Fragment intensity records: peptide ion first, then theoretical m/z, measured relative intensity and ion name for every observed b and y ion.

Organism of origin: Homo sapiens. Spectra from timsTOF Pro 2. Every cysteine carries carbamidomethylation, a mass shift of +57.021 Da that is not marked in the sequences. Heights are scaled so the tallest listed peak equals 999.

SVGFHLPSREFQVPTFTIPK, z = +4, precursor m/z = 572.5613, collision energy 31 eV
458.30 365 y4
629.32 174 b11^2+
641.34 999 b6
693.35 856 b12^2+
706.41 983 y6
742.89 507 b13^2+
803.47 729 y7
823.95 967 y14^2+
841.94 476 b15^2+
965.99 856 b17^2+

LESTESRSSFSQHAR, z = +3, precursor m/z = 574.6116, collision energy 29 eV
330.17 231 b3
511.27 153 y4
581.79 212 y10^2+
598.31 310 y5
696.83 48 y12^2+
740.35 999 y13^2+
745.37 82 y6
804.87 224 y14^2+
977.45 216 b9
1162.57 108 y10

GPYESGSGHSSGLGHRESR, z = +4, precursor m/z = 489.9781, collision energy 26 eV
371.19 281 y6^2+
456.24 348 y8^2+
499.76 460 y9^2+
543.28 544 y10^2+
640.32 460 y12^2+
678.27 354 b7
683.83 674 y13^2+
712.34 354 y14^2+
741.38 421 y6
755.86 999 y15^2+
820.38 471 y16^2+

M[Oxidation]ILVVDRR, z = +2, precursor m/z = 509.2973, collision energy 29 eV
261.13 729 b2
331.22 999 y2
374.21 756 b3
446.25 770 y3
473.28 729 b4
545.32 661 y4
644.38 702 y5
687.37 378 b6
757.47 729 y6
843.48 472 b7
870.55 135 y7

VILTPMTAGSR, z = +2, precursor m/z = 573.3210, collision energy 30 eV
319.17 315 y3
326.24 210 b3
427.29 276 b4
491.26 253 y5
622.30 243 y6
655.38 145 b6
719.35 999 y7
820.40 522 y8
884.49 237 b9
933.48 753 y9
1046.57 207 y10

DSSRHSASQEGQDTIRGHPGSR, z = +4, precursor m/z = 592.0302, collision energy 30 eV
335.65 835 b6^2+
371.17 828 b7^2+
414.68 545 b8^2+
416.23 342 y4
478.71 421 b9^2+
490.77 526 y9^2+
543.23 624 b10^2+
548.29 486 y10^2+
583.26 191 b5
610.31 329 y6
640.83 539 y12^2+
670.29 296 b6
693.29 388 b13^2+
705.35 723 y13^2+
741.33 348 b7
769.38 999 y14^2+
812.89 644 y15^2+
828.36 565 b8
848.41 552 y16^2+

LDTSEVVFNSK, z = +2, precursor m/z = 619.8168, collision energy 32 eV
229.12 133 b2
234.14 374 y2
330.17 61 b3
348.19 502 y3
417.20 563 b4
495.26 727 y4
546.24 230 b5
594.32 912 y5
645.31 302 b6
693.39 999 y6
744.38 481 b7
822.44 994 y7
891.45 138 b8
909.47 661 y8
1005.49 149 b9
1010.52 369 y9
1125.54 277 y10

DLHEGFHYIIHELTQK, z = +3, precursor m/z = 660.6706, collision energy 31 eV
500.22 801 b8^2+
618.35 347 y5
755.40 363 y6
807.92 677 y13^2+
836.37 759 b7
868.49 999 y7
876.45 710 y14^2+
981.57 363 y8

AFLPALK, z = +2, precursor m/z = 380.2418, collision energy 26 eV
260.20 841 y2
331.23 742 y3
428.29 574 y4
429.25 99 b4
541.37 534 y5
688.44 999 y6

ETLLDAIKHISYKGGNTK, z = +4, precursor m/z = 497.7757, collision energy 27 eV
427.72 182 y8^2+
442.76 230 b8^2+
476.25 579 y5
484.26 634 y9^2+
511.29 516 b9^2+
552.79 999 y10^2+
572.29 484 b5
604.34 436 y6
616.84 602 y11^2+
673.38 555 y12^2+
708.90 484 y13^2+
766.41 547 y14^2+
767.40 285 y7
822.96 301 y15^2+
854.44 174 y8
967.52 373 y9
1104.58 238 y10
1232.67 262 y11

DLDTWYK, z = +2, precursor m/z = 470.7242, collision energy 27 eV
310.18 486 y2
445.19 999 b4
496.26 720 y3
597.30 306 y4
712.33 927 y5

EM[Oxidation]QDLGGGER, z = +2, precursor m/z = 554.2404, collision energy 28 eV
277.09 114 b2
304.16 178 y2
361.18 320 y3
405.14 170 b3
418.20 292 y4
475.23 932 y5
520.17 126 b4
588.31 387 y6
633.25 93 b5
690.28 232 b6
703.34 999 y7
747.30 116 b7
831.40 648 y8
978.43 152 y9

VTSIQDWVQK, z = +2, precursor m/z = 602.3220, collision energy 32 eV
201.12 37 b2
275.17 70 y2
288.16 79 b3
374.24 162 y3
401.24 88 b4
529.30 80 b5
560.32 268 y4
644.33 102 b6
675.35 465 y5
803.40 986 y6
830.40 82 b7
916.49 315 y7
929.47 60 b8
1003.52 999 y8
1057.53 41 b9
1104.57 442 y9

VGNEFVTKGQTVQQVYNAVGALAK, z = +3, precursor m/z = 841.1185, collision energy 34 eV
372.22 408 y8^2+
400.18 223 b4
402.27 188 y4
459.29 251 y5
503.29 290 y10^2+
547.25 447 b5
558.36 302 y6
567.32 576 y11^2+
581.30 403 b11^2+
629.40 353 y7
630.83 270 b12^2+
631.35 521 y12^2+
646.32 192 b6
680.88 188 y13^2+
694.86 360 b13^2+
731.41 196 y14^2+
743.44 333 y8
747.37 243 b7
758.89 999 b14^2+
808.43 219 b15^2+
823.95 388 y16^2+
875.46 204 b8
887.99 259 y17^2+
906.50 650 y9
932.48 227 b9
938.52 302 y18^2+
946.98 306 b17^2+
982.50 384 b18^2+
988.05 282 y19^2+
1005.57 431 y10
1032.03 325 b19^2+
1060.54 51 b10
1061.59 176 y20^2+
1126.11 235 y21^2+
1133.63 259 y11
1152.60 384 b22^2+
1161.59 204 b11
1183.13 215 y22^2+
1260.66 165 b12
1261.69 165 y12
1388.72 106 b13
1461.81 110 y14
1516.78 215 b14